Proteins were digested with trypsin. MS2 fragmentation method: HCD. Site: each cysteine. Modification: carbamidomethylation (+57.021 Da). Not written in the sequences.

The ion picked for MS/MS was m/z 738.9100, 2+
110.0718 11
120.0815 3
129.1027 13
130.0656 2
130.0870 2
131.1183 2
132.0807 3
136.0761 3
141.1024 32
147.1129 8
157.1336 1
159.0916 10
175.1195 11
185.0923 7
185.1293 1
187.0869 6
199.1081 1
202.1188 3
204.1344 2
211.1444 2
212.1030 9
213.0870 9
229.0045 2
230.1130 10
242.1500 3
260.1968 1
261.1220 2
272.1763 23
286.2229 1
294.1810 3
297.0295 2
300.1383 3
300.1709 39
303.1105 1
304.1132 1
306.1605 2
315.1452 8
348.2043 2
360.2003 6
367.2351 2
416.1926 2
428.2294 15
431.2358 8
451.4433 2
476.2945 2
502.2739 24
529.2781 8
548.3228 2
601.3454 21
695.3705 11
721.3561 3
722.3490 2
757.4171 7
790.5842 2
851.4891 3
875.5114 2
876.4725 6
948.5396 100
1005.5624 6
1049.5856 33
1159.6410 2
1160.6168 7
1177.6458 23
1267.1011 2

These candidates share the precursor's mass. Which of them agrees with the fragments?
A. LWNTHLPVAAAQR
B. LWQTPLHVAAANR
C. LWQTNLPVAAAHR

B, peptide LWQTPLHVAAANR. Ion matches (b and y): 3 for A, 13 for B and 7 for C.

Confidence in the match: 99%
Ions assigned: 175.12 [y1+], 360.20 [y3+], 431.24 [y4+], 502.27 [y5+], 601.35 [y6+], 851.49 [y8+], 948.54 [y9+], 1049.59 [y10+], 1177.65 [y11+], 300.17 [b2+], 428.23 [b3+], 529.28 [b4+], 876.47 [b7+], 1159.64 [y11-H2O+], 1160.62 [y11-NH3+], 272.18 [a2+], 199.11 [int(TP)], 202.12 [int(QT-CO)], 211.14 [int(PL)], 212.10 [int(QT-H2O)], 230.11 [int(QT)], 242.15 [int(VAA)], 315.15 [int(WQ)], 348.20 [int(PLH)], 416.19 [int(WQT)], 110.07 [immonium H], 159.09 [immonium W]